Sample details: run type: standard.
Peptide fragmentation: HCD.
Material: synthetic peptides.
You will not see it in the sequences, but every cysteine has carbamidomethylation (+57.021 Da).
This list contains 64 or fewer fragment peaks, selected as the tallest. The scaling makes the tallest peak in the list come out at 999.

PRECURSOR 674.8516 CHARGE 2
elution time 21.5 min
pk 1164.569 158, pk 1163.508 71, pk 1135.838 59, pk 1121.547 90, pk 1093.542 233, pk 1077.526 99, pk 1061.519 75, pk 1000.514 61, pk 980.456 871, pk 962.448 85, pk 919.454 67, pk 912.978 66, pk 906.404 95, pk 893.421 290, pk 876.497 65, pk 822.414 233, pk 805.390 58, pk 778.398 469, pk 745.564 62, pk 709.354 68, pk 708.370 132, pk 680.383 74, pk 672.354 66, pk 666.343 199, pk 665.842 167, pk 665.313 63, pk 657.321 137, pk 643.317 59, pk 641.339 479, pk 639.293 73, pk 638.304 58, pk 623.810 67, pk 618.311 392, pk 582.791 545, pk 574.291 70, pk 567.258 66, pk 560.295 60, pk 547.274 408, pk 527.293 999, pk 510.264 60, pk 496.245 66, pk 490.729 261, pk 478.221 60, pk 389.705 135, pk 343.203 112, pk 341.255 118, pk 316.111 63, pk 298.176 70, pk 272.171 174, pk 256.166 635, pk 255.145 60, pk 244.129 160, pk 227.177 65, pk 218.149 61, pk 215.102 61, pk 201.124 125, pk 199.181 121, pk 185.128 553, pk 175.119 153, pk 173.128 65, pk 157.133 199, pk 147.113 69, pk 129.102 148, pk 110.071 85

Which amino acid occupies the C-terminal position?
Arginine (R)

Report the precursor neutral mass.
That works out to 1347.689 Da: (m/z − 1.00728) × 2.

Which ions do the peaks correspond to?
ion	m/z
immonium H	110.07
a2	157.13
internal LS-CO	173.13
y1	175.12
b2	185.13
internal LS	201.12
y2-NH3	255.15
b3	256.17
y2	272.17
y3	343.20
y7++	389.71
y9++	490.73
y5-NH3	510.26
y5	527.29
y10++	547.27
y11++	582.79
y12++	618.31
y6	641.34
parent-H2O++	665.84
parent-NH3++	666.34
b7	708.37
y7	778.40
b8-NH3	805.39
b8	822.41
y8	893.42
b9	919.45
y9-H2O	962.45
y9	980.46
b11	1077.53
y10	1093.54
y11	1164.57

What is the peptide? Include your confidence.
#1 LAALSDHNPSAPR (0.99)